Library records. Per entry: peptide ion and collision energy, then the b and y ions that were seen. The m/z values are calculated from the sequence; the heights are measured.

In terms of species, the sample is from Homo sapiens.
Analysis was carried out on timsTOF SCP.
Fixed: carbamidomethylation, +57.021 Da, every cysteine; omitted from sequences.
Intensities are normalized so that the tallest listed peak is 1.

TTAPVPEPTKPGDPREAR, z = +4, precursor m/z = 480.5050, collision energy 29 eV
246.156;0.57 [y2+]
314.680;1.00 [y5++]
375.199;0.18 [y3+]
449.230;0.35 [y8++]
513.278;0.27 [y9++]
531.300;0.09 [y4+]
563.802;0.03 [y10++]
612.328;0.38 [y11++]
628.353;0.61 [y5+]
725.376;0.31 [y13++]
897.454;0.11 [y8+]
1126.596;0.05 [y10+]

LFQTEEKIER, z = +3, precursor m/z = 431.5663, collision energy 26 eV
304.162;0.54 [y2+]
402.217;0.70 [y6++]
417.246;0.73 [y3+]
452.740;0.38 [y7++]
490.266;0.19 [b4+]
495.269;0.07 [b8++]
516.770;0.76 [y8++]
545.341;0.74 [y4+]
590.304;0.73 [y9++]
674.383;1.00 [y5+]
803.426;0.79 [y6+]
904.473;0.72 [y7+]

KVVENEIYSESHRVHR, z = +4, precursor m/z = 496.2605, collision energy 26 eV
327.239;0.31 [b3+]
350.187;0.54 [b6++]
396.223;0.34 [y6++]
411.246;0.33 [y3+]
456.282;0.41 [b4+]
460.744;0.40 [y7++]
488.261;0.40 [b8++]
504.260;0.75 [y8++]
570.325;0.34 [b5+]
585.792;1.00 [y9++]
642.334;0.28 [y10++]
699.367;0.33 [b6+]
791.438;0.12 [y6+]
812.451;0.39 [b7+]

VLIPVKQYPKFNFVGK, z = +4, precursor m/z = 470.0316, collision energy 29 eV
303.203;0.53 [y3+]
420.242;0.74 [y7++]
450.271;0.57 [y4+]
564.314;1.00 [y5+]
614.330;0.92 [y10++]
711.382;0.58 [y6+]
776.438;0.62 [y13++]
936.530;0.47 [y8+]

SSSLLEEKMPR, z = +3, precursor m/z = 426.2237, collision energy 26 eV
272.172;0.35 [y2+]
375.187;0.34 [b4+]
395.200;0.74 [y6++]
403.212;0.57 [y3+]
451.742;0.56 [y7++]
508.284;1.00 [y8++]
531.307;0.51 [y4+]
551.800;0.68 [y9++]
595.316;0.61 [y10++]
660.350;0.63 [y5+]
789.392;0.66 [y6+]
902.476;0.62 [y7+]

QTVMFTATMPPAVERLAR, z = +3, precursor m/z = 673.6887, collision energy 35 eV
230.114;0.67 [b2+]
329.182;0.99 [b3+]
359.240;0.52 [y3+]
407.748;0.54 [y7++]
456.275;0.62 [y8++]
460.222;0.37 [b4+]
504.801;0.44 [y9++]
515.341;0.41 [y4+]
570.321;0.80 [y10++]
620.845;0.07 [y11++]
656.364;1.00 [y12++]
706.888;0.88 [y13++]
743.452;0.15 [y6+]
779.376;0.19 [b7+]
780.422;0.83 [y14++]
845.942;0.43 [y15++]
895.476;0.60 [y16++]
911.542;0.33 [y8+]
946.000;0.30 [y17++]
1008.595;0.61 [y9+]
1205.569;0.07 [b11+]

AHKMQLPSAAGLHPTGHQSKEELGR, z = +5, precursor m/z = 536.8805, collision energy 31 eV
302.158;0.75 [y5++]
337.198;0.49 [b3+]
345.224;0.82 [y3+]
355.194;0.63 [b6++]
366.206;0.24 [y6++]
403.721;0.79 [b7++]
447.237;0.83 [b8++]
468.239;0.60 [b4+]
474.267;0.30 [y4+]
596.297;1.00 [b5+]
603.310;0.59 [y5+]
603.327;0.37 [b12++]
621.315;0.56 [y11++]
669.842;0.45 [y12++]
709.381;0.28 [b6+]
731.405;0.87 [y6+]
738.371;0.45 [y13++]
818.437;0.44 [y7+]
893.466;0.09 [b8+]
946.495;0.46 [y8+]
1338.676;0.21 [y12+]

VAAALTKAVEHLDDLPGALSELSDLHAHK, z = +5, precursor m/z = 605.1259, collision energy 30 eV
242.150;0.10 [b3+]
284.172;0.66 [y2+]
303.180;0.69 [y5++]
313.187;0.57 [b4+]
355.209;0.41 [y3+]
426.271;0.60 [b5+]
460.751;0.60 [y8++]
525.272;0.36 [y9++]
546.314;0.98 [b11++]
568.788;0.78 [y10++]
605.352;0.36 [y5+]
660.370;0.48 [b13++]
660.849;0.59 [y12++]
689.360;0.68 [y13++]
717.883;0.48 [b14++]
720.379;1.00 [y6+]
774.425;0.28 [b15++]
807.411;0.87 [y7+]
851.462;0.51 [b17++]
886.981;0.46 [b18++]
954.562;0.20 [b10+]
1136.569;0.15 [y10+]

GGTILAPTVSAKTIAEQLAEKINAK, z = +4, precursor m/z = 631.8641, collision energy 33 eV
287.190;0.69 [y5++]
329.182;0.90 [b4+]
332.193;0.22 [y3+]
445.277;0.30 [y4+]
507.801;0.59 [y9++]
573.372;0.47 [y5+]
702.414;0.33 [y6+]
714.906;0.55 [y13++]
773.452;0.37 [y7+]
778.954;0.62 [y14++]
814.473;1.00 [y15++]
819.957;0.83 [b17++]
857.989;0.54 [y16++]
886.536;0.20 [y8+]
968.541;0.54 [b11+]
1042.092;0.54 [y20++]
1098.634;0.52 [y21++]

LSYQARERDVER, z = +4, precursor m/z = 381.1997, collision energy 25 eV
337.683;1.00 [y5++]
402.204;0.70 [y6++]
403.230;0.88 [y3+]
515.773;0.36 [y8++]
518.257;0.63 [y4+]
563.282;0.39 [b5+]
803.401;0.48 [y6+]

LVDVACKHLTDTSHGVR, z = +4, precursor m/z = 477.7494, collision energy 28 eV
234.638;1.00 [y4++]
328.187;0.57 [b3+]
331.209;0.48 [y3+]
436.715;0.85 [y8++]
468.268;0.50 [y4+]
493.257;0.75 [y9++]
498.292;0.63 [b5+]
555.300;0.35 [y5+]
625.834;0.97 [y11++]
626.821;0.70 [b11++]
656.347;0.50 [y6+]
658.323;0.60 [b6+]
677.345;0.37 [b12++]
741.368;0.78 [y13++]
771.374;0.09 [y7+]
790.902;0.10 [y14++]
817.901;0.50 [b15++]
872.422;0.48 [y8+]
985.506;0.27 [y9+]

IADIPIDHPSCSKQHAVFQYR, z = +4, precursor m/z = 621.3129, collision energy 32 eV
300.155;0.56 [b3+]
338.182;0.20 [y2+]
392.211;0.23 [y6++]
413.239;0.18 [b4+]
460.741;0.56 [y7++]
466.241;0.29 [y3+]
510.292;0.25 [b5+]
524.770;0.13 [y8++]
613.309;0.45 [y4+]
632.333;0.24 [y10++]
712.349;0.43 [y11++]
712.378;0.94 [y5+]
738.403;0.13 [b7+]
755.865;0.20 [y12++]
783.415;0.52 [y6+]
804.391;1.00 [y13++]
872.920;0.21 [y14++]
920.474;0.22 [y7+]
930.434;0.21 [y15++]
935.467;0.28 [b17++]
986.976;0.17 [y16++]
1035.502;0.13 [y17++]
1048.532;0.23 [y8+]